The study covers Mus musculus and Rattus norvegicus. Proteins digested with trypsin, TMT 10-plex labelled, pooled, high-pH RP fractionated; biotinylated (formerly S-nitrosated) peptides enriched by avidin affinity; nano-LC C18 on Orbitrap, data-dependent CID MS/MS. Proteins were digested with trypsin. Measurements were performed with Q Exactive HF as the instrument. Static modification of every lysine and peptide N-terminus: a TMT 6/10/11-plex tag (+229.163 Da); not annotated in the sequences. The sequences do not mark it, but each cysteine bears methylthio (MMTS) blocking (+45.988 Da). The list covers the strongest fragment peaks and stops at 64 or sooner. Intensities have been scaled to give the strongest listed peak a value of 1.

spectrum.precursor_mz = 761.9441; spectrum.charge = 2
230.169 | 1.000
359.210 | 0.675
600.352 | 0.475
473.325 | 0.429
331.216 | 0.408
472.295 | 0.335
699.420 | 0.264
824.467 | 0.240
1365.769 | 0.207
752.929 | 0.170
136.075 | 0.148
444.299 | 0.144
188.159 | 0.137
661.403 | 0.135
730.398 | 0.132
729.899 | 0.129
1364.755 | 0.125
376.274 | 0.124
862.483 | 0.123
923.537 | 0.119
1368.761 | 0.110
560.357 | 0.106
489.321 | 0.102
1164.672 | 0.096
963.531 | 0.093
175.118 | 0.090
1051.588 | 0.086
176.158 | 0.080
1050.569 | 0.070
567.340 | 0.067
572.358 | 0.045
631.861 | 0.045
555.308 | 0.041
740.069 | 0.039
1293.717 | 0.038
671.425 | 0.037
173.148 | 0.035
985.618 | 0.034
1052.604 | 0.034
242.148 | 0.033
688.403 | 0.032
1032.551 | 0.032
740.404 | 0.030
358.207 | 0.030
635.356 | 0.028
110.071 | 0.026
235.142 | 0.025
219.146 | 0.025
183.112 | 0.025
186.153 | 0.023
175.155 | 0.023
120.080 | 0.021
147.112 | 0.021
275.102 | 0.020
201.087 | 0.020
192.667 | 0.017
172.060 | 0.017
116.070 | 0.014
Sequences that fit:
  ELQVYTSPK (confidence 0.99)
Modifications: only the fixed ones | Monoisotopic mass: 1521.8808 Da | Bond coverage: 8 of 8 | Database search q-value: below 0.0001 | Neutral mass: 1521.874 Da
Fragment assignments:
230.169 | 1.000 = cleaved tag
359.210 | 0.675 = b1
600.352 | 0.475 = b3
473.325 | 0.429 = y2
331.216 | 0.408 = a1
472.295 | 0.335 = b2
699.420 | 0.264 = b4
824.467 | 0.240 = y5
1365.769 | 0.207 = ?
752.929 | 0.170 = ?
136.075 | 0.148 = imm Y
444.299 | 0.144 = a2
188.159 | 0.137 = ?
661.403 | 0.135 = y4
730.398 | 0.132 = ?
729.899 | 0.129 = ?
1364.755 | 0.125 = ?
376.274 | 0.124 = y1
862.483 | 0.123 = b5
923.537 | 0.119 = y6
1368.761 | 0.110 = ?
560.357 | 0.106 = y3
489.321 | 0.102 = ?
1164.672 | 0.096 = y8
963.531 | 0.093 = b6
175.118 | 0.090 = ?
1051.588 | 0.086 = y7
176.158 | 0.080 = ?
1050.569 | 0.070 = b7
567.340 | 0.067 = ?
572.358 | 0.045 = a3
631.861 | 0.045 = ?
555.308 | 0.041 = ?
740.069 | 0.039 = ?
1293.717 | 0.038 = ?
671.425 | 0.037 = a4
173.148 | 0.035 = ?
985.618 | 0.034 = ?
1052.604 | 0.034 = ?
242.148 | 0.033 = int LQ
688.403 | 0.032 = ?
1032.551 | 0.032 = b7-H2O
740.404 | 0.030 = ?
358.207 | 0.030 = ?
635.356 | 0.028 = ?
110.071 | 0.026 = ?
235.142 | 0.025 = ?
219.146 | 0.025 = ?
183.112 | 0.025 = ?
186.153 | 0.023 = ?
175.155 | 0.023 = ?
120.080 | 0.021 = ?
147.112 | 0.021 = ?
275.102 | 0.020 = ?
201.087 | 0.020 = ?
192.667 | 0.017 = ?
172.060 | 0.017 = ?
116.070 | 0.014 = ?